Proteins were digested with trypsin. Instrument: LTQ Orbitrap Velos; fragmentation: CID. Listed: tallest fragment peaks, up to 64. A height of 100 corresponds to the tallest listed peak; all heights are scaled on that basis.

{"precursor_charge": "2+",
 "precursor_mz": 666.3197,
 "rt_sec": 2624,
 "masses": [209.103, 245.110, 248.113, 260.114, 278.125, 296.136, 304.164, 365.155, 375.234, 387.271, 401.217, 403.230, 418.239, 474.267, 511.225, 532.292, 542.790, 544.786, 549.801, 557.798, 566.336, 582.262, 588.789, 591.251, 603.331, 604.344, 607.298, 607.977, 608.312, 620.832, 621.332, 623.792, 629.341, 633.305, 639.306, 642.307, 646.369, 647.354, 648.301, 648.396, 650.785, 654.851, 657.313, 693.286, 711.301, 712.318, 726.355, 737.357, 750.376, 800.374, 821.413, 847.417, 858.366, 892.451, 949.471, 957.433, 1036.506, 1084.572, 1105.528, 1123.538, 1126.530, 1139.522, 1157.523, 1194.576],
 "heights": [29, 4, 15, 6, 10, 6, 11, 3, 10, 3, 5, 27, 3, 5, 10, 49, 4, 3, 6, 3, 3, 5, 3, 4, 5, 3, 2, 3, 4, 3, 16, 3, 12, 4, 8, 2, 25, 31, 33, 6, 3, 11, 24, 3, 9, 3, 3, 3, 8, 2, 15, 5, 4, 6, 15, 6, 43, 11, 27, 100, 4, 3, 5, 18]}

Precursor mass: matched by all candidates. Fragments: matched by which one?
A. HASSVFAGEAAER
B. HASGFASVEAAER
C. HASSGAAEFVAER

HASSGAAEFVAER (C). How many b and y ions does each candidate match? 9 for A, 8 for B and 18 for C.

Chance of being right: 99%
Identified fragments: {"b2+": 209.10, "b3-H2O+": 278.13, "b3+": 296.14, "y2+": 304.16, "b4-H2O+": 365.16, "y4+": 474.27, "b6+": 511.23, "b7+": 582.26, "y12-H2O++": 588.79, "y5-H2O+": 603.33, "y5+": 621.33, "prec-H2O++": 657.31, "b8-H2O+": 693.29, "b8+": 711.30, "y6+": 750.38, "y7+": 821.41, "b9+": 858.37, "y8+": 892.45, "y9+": 949.47, "b10+": 957.43, "y10+": 1036.51, "y11-H2O+": 1105.53, "y11+": 1123.54, "b12-H2O+": 1139.52, "b12+": 1157.52, "y12+": 1194.58}